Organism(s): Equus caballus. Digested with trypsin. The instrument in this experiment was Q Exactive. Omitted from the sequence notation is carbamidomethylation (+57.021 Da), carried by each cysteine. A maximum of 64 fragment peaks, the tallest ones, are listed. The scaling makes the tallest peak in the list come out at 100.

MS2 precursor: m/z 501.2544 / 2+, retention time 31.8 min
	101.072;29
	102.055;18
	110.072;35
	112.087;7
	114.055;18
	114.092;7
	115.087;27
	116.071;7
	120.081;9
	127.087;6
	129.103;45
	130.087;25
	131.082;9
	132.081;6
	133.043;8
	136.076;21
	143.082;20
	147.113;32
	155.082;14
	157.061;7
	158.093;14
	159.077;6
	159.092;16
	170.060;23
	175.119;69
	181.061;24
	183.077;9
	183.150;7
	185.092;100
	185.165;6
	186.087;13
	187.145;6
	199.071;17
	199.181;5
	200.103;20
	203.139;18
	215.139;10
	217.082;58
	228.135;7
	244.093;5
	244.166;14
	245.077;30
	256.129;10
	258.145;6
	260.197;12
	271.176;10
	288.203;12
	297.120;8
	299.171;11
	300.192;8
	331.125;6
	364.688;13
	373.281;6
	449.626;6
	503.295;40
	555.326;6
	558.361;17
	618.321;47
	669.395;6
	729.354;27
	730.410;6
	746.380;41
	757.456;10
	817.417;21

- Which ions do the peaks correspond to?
  101.072: imm(Q)
112.087: imm(R-NH3)
114.055: b1
158.093: y1-NH3
175.119: y1
185.092: b2
228.135: a3
256.129: b3
271.176: y2-NH3
288.203: y2
331.125: internal DNT
364.688: y6-H2O 2+
503.295: y4
618.321: y5
729.354: y6-NH3
746.380: y6
817.417: y7

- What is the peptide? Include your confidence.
  [Acetyl]-AAAQDNTLR
Probability correct: 0.99

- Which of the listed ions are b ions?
  b1, b2 and b3.

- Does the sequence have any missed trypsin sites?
  No, none.

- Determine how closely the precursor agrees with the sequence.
  Error +0.5 ppm vs. calculated m/z 501.2542.